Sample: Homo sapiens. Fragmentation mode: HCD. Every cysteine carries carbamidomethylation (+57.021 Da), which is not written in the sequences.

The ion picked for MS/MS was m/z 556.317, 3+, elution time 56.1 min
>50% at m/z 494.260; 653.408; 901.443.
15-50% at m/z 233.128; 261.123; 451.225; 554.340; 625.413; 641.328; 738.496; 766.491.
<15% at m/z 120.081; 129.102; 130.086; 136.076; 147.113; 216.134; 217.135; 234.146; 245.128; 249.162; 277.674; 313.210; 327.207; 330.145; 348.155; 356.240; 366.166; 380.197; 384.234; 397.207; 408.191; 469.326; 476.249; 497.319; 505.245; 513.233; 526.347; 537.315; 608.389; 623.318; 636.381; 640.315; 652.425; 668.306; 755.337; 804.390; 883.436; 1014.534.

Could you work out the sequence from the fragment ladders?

The precursor, m/z 556.317 with charge state 3+, has neutral mass 1665.929 Da.

Reading from the C-terminal end, the y series starts at water plus a proton (19.018):
y1 147.113: +128.095 = K
y2 234.146: +87.033 = S
y3 397.207: +163.061 = Y
y4 494.260: +97.053 = P
y5 641.328: +147.068 = F
y6 804.390: +163.062 = Y
y7 901.443: +97.053 = P
y8 1014.534: +113.091 = L/I
Step from the final y ion to the whole peptide (MH+): 652.40 = a gap, not read here

b ladder (N-terminus first), start = proton (1.007):
b ion 384.234: +383.227 = a gap, not read here
b ion 497.319: +113.085 = L/I
b ion 554.340: +57.021 = G
b ion 653.408: +99.068 = V
b ion 766.491: +113.083 = L/I

These steps get as far as <gap 383.227>LGVLPYFPYSK, leaving the gaps open. Read L as L or I.

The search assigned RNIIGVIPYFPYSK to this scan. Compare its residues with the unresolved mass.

Gap 383.227 -> RNI (383.228)
Peptide mass: 1665.924 Da (calculated).

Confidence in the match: very high
Fragment annotation:
  147.113 y(1)
  234.146 y(2)
  397.207 y(3)
  494.260 y(4)
  641.328 y(5)
  804.390 y(6)
  901.443 y(7)
  451.225 y(7)^2
  1014.534 y(8)
  384.234 b(3)
  497.319 b(4)
  249.162 b(4)^2
  554.340 b(5)
  277.674 b(5)^2
  653.408 b(6)
  327.207 b(6)^2
  766.491 b(7)
  129.102 y(1)-18
  130.086 y(1)-17
  216.134 y(2)-18
  476.249 y(4)-18
  623.318 y(5)-18
  883.436 y(7)-18
  537.315 b(5)-17
  636.381 b(6)-17
  356.240 a(3)
  469.326 a(4)
  526.347 a(5)
  625.413 a(6)
  738.496 a(7)
  217.135 internal-FP-28
  233.128 internal-PY-28
  245.128 internal-FP
  261.123 internal-PY
  330.145 internal-PYS-18
  348.155 internal-PYS
  408.191 internal-PYF
  505.245 internal-PYFP
  668.306 internal-PYFPY
  755.337 internal-PYFPYS
  120.081 imm. F
  136.076 imm. Y